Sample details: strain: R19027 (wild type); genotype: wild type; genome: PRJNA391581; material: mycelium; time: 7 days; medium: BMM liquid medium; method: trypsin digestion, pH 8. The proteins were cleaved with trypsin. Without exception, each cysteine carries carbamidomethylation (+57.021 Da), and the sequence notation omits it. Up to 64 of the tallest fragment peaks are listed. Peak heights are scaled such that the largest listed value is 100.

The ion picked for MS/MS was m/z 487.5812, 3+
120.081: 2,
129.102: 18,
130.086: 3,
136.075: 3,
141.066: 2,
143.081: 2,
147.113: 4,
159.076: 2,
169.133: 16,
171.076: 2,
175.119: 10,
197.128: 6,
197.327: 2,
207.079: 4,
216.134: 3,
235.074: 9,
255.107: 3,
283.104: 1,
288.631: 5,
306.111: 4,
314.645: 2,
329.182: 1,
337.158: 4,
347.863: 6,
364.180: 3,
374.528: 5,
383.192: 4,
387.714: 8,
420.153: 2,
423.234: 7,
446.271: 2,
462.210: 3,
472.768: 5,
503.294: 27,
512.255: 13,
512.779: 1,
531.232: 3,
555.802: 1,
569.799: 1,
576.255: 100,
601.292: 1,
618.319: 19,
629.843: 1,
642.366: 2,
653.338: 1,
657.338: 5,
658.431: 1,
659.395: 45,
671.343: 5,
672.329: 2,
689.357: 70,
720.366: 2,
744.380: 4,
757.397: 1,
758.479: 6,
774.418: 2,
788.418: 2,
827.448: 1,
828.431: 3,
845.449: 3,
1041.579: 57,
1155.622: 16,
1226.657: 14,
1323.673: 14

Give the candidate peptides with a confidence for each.
RM[Oxidation]SANPVAN[Deamidated]GGTIR
Probability: 0.99

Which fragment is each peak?
576.26  b5
689.36  y7
503.29  y5
618.32  y6
169.13  int. PV-CO
512.26  b5-CH4SO
175.12  y1
235.07  int. M[Oxidation]S
197.13  int. PV
288.63  b5²⁺
671.34  y7-H2O
337.16  b6²⁺
207.08  int. M[Oxidation]S-CO
383.19  int. PVAN[Deamidated]
306.11  int. M[Oxidation]SA
462.21  b4
788.42  y8
420.15  int. M[Oxidation]SAN
446.27  y4
159.08  int. SA
141.07  int. SA-H2O
672.33  y7-NH3
601.29  y6-NH3
329.18  int. GGTI

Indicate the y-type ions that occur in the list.
y1, y4, y5, y6, y7 and y8.

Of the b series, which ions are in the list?
b4, b5 and b6.